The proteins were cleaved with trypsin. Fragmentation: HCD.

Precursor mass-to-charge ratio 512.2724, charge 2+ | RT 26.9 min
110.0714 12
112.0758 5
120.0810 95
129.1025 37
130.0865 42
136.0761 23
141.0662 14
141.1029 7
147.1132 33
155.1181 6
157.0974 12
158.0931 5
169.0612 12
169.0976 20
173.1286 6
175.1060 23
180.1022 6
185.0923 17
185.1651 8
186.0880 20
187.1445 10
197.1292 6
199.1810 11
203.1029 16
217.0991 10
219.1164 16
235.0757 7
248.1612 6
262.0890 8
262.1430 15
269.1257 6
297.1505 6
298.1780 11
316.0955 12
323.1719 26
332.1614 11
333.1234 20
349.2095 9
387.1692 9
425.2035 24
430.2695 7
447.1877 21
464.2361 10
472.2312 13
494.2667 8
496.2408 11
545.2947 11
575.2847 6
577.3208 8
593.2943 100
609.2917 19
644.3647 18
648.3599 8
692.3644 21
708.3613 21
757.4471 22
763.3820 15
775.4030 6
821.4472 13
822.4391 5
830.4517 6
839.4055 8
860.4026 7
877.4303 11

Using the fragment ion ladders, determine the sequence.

Converting the precursor at m/z 512.2724 (2+) to neutral mass gives 1022.530 Da.

Take water plus a proton (19.018) as the start and read the y series from the C-terminus:
y1 147.1132: +128.0954 = K
y(n) 494.2667: +347.1535 = an unassigned stretch
y(n) 609.2917: +115.0250 = D
y(n) 708.3613: +99.0696 = V
y(n) 821.4472: +113.0859 = L/I
Whole peptide (MH+) minus the last y ion: 202.09 = a gap that may be A + M, or C + V, or T + T (this step gives no order)

The b series is read from the N-terminus and starts from a proton (1.007):
b2 203.1029: +202.0956 = a gap that may be A + M, or C + V, or T + T (this step gives no order)
b(n) 877.4303: +674.3274 = an unassigned stretch
How far from the last b ion to MH+ minus water? 128.10 = K

That gives [gap 202.0956]LVD[gap 347.1535]K; these steps do not settle the rest. L = Leu or Ile.

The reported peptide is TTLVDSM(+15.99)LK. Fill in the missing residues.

The gap of 202.0956 is TT, calculated 202.095.
The gap of 347.1535 is SM(+15.99)L, calculated 347.151.
Whole peptide: calculated 1022.532 Da, measured 1022.530.

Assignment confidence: firm, 99%
Fragment assignments:
mz,ion
129.10,y1-18
130.09,y1-17
147.11,y1
175.11,a2
185.09,b2-18
203.10,b2
298.18,b3-18
430.27,y4-64
494.27,y4
545.29,y5-64
609.29,y5
644.36,y6-64
708.36,y6
757.45,y7-64
821.45,y7
877.43,b8